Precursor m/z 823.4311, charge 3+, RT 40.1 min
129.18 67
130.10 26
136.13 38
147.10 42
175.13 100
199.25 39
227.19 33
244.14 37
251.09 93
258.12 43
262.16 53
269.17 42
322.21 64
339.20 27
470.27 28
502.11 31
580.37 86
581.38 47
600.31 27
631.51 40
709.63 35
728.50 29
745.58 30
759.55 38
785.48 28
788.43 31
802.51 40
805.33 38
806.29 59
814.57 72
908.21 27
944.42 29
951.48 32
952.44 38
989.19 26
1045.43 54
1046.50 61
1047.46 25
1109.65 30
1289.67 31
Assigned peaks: imm Y = 136.13; b2 = 251.09; y2 = 269.17; y5 = 580.37; b14^2 = 709.63; y23^3 or a7 = 785.48; b19^2 = 944.42; y9 = 951.48; b12 = 1289.67
Possible identities:
1. LHSLPQHYQGAGAGVNGTVPLTHI picked at isotope +1: long shot
2. LHSLPQHYQGAGAGVN[+0.9840]GTVPLTHI: long shot
3. LHSLPQ[+0.9840]HYQGAGAGVNGTVPLTHI: long shot

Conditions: The proteins underwent trypsin digestion. Fragment spectra were generated by HCD and measured on Orbitrap Fusion. MS2 resolution: low (0.5 m/z tolerance).